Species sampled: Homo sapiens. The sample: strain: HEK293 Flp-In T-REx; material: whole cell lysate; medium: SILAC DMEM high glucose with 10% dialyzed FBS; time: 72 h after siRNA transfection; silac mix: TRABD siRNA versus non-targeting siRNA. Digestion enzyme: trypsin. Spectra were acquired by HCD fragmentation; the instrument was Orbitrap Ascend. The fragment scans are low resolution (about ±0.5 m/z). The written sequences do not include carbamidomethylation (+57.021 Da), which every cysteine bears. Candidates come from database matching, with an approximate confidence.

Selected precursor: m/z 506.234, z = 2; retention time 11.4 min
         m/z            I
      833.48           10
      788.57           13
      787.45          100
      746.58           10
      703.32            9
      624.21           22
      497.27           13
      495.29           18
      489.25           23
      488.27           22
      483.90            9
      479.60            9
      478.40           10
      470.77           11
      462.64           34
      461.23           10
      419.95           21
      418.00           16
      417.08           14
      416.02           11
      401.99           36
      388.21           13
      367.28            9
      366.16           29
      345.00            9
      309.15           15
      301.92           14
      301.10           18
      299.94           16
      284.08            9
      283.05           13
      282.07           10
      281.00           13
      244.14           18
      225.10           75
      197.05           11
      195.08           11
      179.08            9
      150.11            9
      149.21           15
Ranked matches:
* SHYEEGPGK[+8.0142]	high, 99%
Mods: a heavy SILAC label on K9 | Chemical formula: C37[13C]6H62N10[15N]2O16 | Calculated mass: 1010.4549 Da | Backbone bonds with an ion: 6 of 8 | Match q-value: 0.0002 | Protein match: Cytochrome c oxidase subunit 7C, mitochondrial (COX7C, P15954) | Location: 17-25 | Observed mass: 1010.453 Da | Order taken from the database: P7-K9
Explained peaks:
mz,ion
195.08,y(2)-NH3
197.05,a(2)
225.10,b(2)
309.15,y(3)
366.16,y(4)
367.28,y(4) isotope
388.21,b(3)
462.64,y(8)++
495.29,y(5)
497.27,precursor-H2O++
624.21,y(6)
703.32,b(6)
787.45,y(7)
788.57,y(7) isotope